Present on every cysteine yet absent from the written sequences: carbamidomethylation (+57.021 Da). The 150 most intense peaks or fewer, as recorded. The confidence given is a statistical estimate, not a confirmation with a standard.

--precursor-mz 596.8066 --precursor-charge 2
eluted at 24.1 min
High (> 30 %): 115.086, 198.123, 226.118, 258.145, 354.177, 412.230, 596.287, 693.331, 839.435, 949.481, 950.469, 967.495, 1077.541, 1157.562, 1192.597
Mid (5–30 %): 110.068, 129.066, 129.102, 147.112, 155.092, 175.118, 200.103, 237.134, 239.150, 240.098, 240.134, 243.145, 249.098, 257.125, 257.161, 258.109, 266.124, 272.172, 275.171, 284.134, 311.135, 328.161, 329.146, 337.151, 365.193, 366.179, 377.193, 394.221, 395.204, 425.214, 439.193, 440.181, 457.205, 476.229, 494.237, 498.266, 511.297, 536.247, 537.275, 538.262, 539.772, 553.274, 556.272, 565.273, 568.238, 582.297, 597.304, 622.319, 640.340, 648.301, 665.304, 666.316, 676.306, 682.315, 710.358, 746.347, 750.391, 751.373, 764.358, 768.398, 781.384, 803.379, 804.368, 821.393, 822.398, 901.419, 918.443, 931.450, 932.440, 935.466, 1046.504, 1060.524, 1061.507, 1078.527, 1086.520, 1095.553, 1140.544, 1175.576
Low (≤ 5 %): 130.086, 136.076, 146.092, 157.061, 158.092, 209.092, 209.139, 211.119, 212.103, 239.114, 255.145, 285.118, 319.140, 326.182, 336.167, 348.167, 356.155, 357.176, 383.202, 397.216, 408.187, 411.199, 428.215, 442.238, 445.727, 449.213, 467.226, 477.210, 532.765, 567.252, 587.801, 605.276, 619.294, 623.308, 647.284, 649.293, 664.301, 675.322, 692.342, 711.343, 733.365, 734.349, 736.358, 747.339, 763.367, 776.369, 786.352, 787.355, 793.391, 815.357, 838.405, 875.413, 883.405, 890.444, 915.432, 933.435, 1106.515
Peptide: PQQAQEVHQK (0.99)
Modifications: none; Error: -0.8 ppm; From protein: Triosephosphate isomerase (g.35302, A0A1B6FCS1); Observed mass: 1191.599 Da; Peptide ends: one end was not made by the enzyme; Order not shown by the fragments: none
Assignments:
- 147.112: y1
- 275.171: y2
- 412.230: y3
- 511.297: y4
- 640.340: y5
- 768.398: y6
- 839.435: y7
- 967.495: y8
- 1095.553: y9
- 226.118: b2
- 354.177: b3
- 425.214: b4
- 553.274: b5
- 682.315: b6
- 781.384: b7
- 918.443: b8
- 1046.504: b9
- 129.102: y1-H2O
- 130.086: y1-NH3
- 257.161: y2-H2O
- 258.145: y2-NH3
- 394.221: y3-H2O
- 395.204: y3-NH3
- 750.391: y6-H2O
- 751.373: y6-NH3
- 949.481: y8-H2O
- 950.469: y8-NH3
- 1077.541: y9-H2O
- 1078.527: y9-NH3
- 539.772: y9-NH3(2+)
- 209.092: b2-NH3
- 336.167: b3-H2O
- 337.151: b3-NH3
- 408.187: b4-NH3
- 536.247: b5-NH3
- 664.301: b6-H2O
- 763.367: b7-H2O
- 764.358: b7-NH3
- 901.419: b8-NH3
- 198.123: a2
- 326.182: a3
- 890.444: a8
- 587.801: p-H2O(2+)
- 200.103: internal QA
- 209.139: internal VH-CO
- 237.134: internal VH
- 240.098: internal QE-H2O
- 257.125: internal QQ
- 258.109: internal QE
- 266.124: internal HQ
- 311.135: internal AQE-H2O
- 328.161: internal QQA
- 329.146: internal AQE
- 348.167: internal EVH-H2O
- 357.176: internal QEV
- 365.193: internal VHQ
- 366.179: internal EVH
- 428.215: internal AQEV
- 457.205: internal QAQE
- 494.237: internal QEVH

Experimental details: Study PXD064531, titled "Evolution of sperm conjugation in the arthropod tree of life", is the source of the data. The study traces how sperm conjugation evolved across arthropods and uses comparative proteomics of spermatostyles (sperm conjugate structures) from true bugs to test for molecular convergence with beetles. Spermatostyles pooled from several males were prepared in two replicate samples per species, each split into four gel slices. Recorded for this sample: organism: Cuerna striata; material: spermatostyles (pooled from several males); extract: SDS-PAGE gel slice, in-gel tryptic digest; fraction: gel slice 3. The proteins underwent trypsin digestion. These spectra were measured on Orbitrap Fusion Lumos.